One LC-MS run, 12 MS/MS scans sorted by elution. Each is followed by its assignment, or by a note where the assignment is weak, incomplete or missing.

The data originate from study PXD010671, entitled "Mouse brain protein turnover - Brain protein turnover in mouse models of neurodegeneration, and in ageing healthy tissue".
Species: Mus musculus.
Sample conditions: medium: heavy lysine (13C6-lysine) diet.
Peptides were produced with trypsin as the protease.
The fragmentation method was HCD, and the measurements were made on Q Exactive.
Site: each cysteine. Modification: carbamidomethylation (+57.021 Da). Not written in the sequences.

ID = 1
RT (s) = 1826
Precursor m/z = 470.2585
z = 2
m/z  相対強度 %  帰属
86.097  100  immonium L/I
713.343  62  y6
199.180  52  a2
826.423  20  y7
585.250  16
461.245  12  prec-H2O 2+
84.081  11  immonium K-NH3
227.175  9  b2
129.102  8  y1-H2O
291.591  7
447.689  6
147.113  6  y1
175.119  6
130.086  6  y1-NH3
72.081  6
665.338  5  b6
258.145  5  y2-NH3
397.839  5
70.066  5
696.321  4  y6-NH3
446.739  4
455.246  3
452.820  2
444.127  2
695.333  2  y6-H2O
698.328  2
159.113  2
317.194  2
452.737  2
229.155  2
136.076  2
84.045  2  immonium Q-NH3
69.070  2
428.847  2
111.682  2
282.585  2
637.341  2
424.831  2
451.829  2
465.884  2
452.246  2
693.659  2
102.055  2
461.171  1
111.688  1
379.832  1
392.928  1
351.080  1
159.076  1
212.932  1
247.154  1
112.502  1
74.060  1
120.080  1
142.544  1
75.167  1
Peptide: IISSIEQK + a sodium ion in place of a proton (+21.982 Da) (site open) - 0.90

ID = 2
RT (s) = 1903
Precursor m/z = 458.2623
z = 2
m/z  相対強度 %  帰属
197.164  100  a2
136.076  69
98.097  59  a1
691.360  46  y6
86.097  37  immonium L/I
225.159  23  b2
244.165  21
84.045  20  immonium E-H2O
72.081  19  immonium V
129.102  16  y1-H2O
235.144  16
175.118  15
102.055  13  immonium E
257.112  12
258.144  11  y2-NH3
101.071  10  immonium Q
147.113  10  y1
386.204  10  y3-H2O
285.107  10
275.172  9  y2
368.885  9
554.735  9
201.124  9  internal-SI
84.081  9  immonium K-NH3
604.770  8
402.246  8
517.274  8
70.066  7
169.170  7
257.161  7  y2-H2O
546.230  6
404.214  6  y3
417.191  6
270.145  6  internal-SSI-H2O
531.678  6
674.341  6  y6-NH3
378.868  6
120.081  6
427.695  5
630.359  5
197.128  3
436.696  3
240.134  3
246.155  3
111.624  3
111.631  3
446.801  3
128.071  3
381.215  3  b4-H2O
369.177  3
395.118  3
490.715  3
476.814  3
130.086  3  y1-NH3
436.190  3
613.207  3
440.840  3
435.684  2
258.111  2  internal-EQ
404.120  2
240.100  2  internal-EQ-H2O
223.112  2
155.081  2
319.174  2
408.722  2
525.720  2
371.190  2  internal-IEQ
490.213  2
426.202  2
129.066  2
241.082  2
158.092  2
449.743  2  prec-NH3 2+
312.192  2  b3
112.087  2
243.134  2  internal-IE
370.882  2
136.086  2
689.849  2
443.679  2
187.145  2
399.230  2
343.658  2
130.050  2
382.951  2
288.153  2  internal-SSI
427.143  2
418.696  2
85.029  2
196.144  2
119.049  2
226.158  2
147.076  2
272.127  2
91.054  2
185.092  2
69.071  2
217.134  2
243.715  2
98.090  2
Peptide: [Delta:H(2)C(2)]-VVSSIEQK - 0.85
Precursor mass error: +3.0 ppm | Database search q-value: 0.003

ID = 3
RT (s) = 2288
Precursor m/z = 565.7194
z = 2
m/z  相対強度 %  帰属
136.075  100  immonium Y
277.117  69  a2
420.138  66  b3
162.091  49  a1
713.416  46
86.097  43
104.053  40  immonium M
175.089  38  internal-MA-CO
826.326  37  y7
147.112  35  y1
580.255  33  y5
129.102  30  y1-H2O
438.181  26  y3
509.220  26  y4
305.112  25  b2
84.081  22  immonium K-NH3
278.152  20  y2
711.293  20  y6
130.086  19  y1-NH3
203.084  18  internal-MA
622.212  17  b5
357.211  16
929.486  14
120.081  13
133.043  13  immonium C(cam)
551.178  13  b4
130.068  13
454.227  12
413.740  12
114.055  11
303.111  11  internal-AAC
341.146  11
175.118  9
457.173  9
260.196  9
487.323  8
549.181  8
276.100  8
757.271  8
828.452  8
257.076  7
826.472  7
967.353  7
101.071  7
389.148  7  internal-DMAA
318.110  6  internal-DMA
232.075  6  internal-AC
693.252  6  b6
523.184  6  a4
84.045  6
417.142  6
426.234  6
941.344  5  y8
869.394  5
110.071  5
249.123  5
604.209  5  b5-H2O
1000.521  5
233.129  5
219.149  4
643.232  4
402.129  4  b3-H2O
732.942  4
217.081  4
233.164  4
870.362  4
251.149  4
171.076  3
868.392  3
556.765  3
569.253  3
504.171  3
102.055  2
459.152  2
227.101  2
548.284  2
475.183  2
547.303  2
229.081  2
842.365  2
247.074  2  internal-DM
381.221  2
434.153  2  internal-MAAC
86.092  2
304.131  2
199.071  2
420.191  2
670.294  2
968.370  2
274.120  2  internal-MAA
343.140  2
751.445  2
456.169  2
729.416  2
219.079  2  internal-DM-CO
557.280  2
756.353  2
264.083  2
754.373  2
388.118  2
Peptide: [Delta:H(2)C(2)]-YDDMAACMK - 0.90
Precursor mass error: +0.0 ppm | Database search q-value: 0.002

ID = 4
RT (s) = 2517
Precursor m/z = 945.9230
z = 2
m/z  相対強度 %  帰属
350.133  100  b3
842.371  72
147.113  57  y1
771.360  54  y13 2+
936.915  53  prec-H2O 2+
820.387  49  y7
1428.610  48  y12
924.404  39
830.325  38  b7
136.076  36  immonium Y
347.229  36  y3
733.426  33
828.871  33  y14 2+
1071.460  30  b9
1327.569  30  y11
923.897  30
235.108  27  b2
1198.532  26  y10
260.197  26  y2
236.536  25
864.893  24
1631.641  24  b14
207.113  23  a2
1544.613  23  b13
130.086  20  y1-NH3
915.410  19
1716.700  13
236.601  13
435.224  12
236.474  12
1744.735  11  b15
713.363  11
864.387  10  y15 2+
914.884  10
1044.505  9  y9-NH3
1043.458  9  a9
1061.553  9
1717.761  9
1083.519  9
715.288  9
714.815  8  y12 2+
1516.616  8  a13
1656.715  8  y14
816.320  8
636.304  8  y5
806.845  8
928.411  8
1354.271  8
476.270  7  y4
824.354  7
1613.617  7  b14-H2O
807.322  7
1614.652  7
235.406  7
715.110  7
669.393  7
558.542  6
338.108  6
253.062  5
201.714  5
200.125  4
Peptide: YADLTEDQLPSCESLK, carrying a sodium ion in place of a proton (+21.982 Da) at an undetermined site - 0.90

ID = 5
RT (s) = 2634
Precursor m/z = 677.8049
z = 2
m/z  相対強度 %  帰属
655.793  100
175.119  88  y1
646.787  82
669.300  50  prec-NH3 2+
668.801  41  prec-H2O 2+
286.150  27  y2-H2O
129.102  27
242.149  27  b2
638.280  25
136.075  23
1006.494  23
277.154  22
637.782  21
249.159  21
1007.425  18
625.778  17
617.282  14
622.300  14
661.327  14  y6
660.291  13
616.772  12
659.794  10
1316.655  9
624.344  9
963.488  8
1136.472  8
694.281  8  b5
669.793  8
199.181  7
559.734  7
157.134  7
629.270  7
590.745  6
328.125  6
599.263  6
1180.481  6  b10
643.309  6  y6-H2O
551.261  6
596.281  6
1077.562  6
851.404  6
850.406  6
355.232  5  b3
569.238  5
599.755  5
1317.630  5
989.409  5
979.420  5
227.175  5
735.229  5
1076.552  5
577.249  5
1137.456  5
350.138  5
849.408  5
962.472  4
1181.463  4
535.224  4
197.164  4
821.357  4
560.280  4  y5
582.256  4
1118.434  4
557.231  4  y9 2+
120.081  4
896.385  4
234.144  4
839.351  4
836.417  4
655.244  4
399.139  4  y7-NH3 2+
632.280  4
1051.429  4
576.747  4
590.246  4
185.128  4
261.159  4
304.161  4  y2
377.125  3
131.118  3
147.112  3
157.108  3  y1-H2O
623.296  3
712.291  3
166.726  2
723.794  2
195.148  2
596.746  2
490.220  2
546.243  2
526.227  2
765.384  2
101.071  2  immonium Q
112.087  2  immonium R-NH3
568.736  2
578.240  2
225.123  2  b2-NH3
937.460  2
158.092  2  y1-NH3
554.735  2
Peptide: LQIWDTAGQER, carrying a calcium ion in place of two protons (+37.947 Da) at an undetermined site - 0.90

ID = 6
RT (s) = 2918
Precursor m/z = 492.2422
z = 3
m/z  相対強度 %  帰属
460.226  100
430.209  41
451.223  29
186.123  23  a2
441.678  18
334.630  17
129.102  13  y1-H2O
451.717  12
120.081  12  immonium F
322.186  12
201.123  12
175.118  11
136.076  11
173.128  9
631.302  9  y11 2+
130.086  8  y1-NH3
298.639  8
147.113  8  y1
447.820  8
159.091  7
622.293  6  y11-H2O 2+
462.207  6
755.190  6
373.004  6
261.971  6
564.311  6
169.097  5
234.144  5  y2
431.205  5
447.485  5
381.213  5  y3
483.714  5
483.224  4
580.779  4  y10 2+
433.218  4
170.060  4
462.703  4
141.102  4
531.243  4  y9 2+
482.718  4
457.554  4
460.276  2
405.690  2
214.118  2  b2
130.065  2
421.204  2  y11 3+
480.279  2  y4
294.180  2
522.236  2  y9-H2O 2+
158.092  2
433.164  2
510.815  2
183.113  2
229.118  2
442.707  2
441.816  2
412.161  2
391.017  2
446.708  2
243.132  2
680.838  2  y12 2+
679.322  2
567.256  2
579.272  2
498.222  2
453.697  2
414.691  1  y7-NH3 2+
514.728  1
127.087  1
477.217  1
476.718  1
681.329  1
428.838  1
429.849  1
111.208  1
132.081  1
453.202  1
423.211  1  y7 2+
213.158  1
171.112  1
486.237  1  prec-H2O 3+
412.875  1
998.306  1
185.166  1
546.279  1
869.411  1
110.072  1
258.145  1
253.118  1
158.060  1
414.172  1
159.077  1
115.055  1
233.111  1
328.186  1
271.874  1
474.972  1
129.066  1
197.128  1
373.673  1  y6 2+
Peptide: NVTVTDVDIVFSK with a calcium ion in place of two protons (+37.947 Da); the site is not settled - 0.75

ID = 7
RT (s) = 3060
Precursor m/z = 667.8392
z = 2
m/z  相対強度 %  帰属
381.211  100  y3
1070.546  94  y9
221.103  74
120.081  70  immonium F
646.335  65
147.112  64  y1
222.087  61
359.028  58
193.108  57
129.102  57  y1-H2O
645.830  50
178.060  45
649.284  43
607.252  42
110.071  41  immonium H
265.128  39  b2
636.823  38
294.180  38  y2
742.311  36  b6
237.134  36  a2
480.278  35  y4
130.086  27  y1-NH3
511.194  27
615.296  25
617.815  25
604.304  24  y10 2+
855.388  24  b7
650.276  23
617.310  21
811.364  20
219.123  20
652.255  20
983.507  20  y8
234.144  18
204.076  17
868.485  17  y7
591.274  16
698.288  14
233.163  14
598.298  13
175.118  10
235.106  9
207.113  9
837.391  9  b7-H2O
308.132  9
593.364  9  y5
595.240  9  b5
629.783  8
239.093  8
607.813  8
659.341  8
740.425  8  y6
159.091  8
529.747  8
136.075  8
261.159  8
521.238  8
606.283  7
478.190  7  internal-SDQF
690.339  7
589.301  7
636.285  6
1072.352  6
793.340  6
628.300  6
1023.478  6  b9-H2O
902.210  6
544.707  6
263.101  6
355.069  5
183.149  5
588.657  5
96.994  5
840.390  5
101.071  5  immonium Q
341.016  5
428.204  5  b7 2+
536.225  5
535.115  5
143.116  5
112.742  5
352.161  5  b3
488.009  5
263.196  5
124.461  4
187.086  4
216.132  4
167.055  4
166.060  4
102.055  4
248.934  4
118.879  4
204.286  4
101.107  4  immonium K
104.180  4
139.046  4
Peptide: [Delta:H(2)C(2)]-THSDQFLVSFK - 0.70

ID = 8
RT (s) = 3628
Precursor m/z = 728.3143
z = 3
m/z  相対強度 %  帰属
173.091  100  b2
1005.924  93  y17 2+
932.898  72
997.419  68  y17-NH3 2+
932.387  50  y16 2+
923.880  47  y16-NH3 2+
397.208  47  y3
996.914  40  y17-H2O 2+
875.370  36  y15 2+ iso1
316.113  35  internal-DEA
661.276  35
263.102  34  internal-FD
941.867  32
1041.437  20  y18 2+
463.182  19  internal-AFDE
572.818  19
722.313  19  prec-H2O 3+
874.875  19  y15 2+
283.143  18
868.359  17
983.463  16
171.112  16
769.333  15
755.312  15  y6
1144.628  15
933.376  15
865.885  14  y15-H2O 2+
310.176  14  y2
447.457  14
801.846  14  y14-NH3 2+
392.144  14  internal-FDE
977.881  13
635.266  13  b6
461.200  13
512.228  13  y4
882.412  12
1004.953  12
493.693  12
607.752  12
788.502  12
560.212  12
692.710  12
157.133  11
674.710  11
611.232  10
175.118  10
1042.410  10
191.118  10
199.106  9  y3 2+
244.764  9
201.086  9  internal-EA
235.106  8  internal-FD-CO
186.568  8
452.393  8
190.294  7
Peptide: TAFDEAIAELDTLNEDSYK, carrying a calcium ion in place of two protons (+37.947 Da) at an undetermined site - 0.90

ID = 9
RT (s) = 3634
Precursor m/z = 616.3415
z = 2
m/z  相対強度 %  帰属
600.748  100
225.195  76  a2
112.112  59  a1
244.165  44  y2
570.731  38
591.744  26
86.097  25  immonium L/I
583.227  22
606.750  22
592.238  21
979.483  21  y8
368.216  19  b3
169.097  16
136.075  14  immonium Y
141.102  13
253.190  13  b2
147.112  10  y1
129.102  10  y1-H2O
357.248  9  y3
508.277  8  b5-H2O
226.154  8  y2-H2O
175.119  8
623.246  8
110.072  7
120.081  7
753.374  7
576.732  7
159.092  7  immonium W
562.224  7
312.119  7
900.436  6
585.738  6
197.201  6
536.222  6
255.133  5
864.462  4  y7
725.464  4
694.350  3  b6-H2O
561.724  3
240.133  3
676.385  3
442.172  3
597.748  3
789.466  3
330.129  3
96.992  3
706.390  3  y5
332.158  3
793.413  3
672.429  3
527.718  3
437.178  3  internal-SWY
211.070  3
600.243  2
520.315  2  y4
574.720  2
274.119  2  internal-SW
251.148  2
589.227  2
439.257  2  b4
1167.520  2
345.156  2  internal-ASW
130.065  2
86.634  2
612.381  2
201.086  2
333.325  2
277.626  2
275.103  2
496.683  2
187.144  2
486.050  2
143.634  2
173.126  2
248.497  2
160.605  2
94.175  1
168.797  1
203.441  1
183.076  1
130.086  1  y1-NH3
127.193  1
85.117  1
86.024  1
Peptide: [Delta:H(2)C(2)]-LLDASWYLPK - 0.90
Precursor mass error: +2.9 ppm | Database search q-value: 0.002

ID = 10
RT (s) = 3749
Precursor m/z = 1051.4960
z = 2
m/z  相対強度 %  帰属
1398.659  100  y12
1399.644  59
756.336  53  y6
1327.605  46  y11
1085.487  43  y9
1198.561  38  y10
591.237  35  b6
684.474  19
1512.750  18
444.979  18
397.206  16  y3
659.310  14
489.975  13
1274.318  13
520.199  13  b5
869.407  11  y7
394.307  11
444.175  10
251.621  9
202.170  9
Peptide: AAFDDAIAELDTLSE[Methyl]ESYK - 0.20; AAFDDAIAELDTLSEE[Methyl]SYK - 0.20

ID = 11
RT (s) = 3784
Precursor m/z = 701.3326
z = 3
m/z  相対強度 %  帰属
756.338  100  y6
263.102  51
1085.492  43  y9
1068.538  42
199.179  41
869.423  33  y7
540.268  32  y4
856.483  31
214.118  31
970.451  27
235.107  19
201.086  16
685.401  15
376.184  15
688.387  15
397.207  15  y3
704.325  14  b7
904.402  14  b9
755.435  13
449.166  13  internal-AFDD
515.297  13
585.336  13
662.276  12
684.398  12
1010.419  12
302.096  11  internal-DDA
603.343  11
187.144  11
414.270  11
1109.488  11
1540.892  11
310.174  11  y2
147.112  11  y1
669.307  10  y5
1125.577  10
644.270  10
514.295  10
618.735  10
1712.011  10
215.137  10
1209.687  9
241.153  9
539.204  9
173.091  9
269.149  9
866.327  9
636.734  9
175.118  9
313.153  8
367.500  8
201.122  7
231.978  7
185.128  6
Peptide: AAFDDAIAELDTLSEE[Methyl]SYK - 0.85
Precursor mass error: +1.0 ppm | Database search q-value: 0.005

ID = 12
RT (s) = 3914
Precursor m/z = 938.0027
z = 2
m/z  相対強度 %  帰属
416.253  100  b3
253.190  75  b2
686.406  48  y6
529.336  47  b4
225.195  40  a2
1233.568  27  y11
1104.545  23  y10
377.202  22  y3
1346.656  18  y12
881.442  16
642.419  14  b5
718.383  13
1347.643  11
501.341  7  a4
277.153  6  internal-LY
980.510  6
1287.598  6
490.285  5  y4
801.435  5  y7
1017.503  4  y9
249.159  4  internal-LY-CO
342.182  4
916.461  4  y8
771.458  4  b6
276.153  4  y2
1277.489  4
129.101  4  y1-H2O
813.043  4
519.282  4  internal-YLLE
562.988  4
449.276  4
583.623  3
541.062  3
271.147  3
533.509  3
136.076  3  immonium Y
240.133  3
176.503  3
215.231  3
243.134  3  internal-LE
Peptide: [Delta:H(2)C(2)]-LLYLLESTDDPVITEK - 0.90
Precursor mass error: -0.9 ppm | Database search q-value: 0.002